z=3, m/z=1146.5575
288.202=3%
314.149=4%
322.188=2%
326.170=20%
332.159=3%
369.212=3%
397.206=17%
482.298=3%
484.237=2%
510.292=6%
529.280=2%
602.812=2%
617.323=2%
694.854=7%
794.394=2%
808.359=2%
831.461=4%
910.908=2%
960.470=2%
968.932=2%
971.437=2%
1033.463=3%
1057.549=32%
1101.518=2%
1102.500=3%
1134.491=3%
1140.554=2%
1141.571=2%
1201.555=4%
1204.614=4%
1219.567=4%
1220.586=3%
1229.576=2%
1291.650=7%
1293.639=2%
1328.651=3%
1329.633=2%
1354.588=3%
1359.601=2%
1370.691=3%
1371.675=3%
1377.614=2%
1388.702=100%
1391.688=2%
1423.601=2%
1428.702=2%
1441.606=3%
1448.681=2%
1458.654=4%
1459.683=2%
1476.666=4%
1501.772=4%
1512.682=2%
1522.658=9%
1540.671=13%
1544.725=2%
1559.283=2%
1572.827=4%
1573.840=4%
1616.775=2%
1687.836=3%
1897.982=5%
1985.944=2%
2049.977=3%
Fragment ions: 1388.702 -> y_12; 1057.549 -> y_9; 326.170 -> internal PLD; 397.206 -> internal PLDA; 1540.671 -> b_15; 1522.658 -> b_15-H2O; 1291.650 -> y_11; 694.854 -> y_12²⁺; 510.292 -> internal PLDAL; 1897.982 -> y_17; 1501.772 -> y_13; 314.149 -> internal PSF-H2O; 1204.614 -> y_10; 1476.666 -> b_15-CH4SO; 1573.840 -> y_14 isotope; 1572.827 -> y_14; 831.461 -> y_7; 2049.977 -> b_20; 1371.675 -> y_12-NH3; 332.159 -> internal PSF; 1687.836 -> y_15; 369.212 -> internal ALPS; 288.202 -> y_2; 1134.491 -> b_11; 1441.606 -> b_14; 1354.588 -> b_13; 1370.691 -> y_12-H2O; 617.323 -> y_5; 1423.601 -> b_14-H2O; 1512.682 -> a_15; 602.812 -> y_10²⁺; 971.437 -> b_10; 1985.944 -> b_20-CH4SO; 529.280 -> y_9²⁺; 968.932 -> b_19²⁺; 1140.554 -> prec-H2O³⁺; 1293.639 -> y_23-H2O²⁺
Match: SSM[+15.9949]PAGSVTHYGYSVPLDALPSFPETLAEELR (confidence 0.90)
Calculated mass: 3436.6497 Da | Precursor mass error: +0.3 ppm | Intensity explained: 82% | Cleavages seen: 15 of 31 | Protein match: Huntingtin-associated protein 1 (Hap1, O35668) | Protein positions: 403-434 | Taxon: Mus musculus | Residues whose order the peaks leave open: S1-H10, G12-Y13, P16-L17, P24-E25, T26-L27, A28-E30, L31-R32

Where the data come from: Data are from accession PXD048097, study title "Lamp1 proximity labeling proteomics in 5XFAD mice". Organism: Mus musculus. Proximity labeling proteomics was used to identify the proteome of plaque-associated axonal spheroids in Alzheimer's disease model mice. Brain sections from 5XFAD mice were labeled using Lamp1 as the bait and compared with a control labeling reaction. Conditions of this sample: treatment: proximity labeling with Lamp1 bait. Proteolysis was carried out with trypsin. Mass spectrometer: Q Exactive. Fragmentation method: HCD.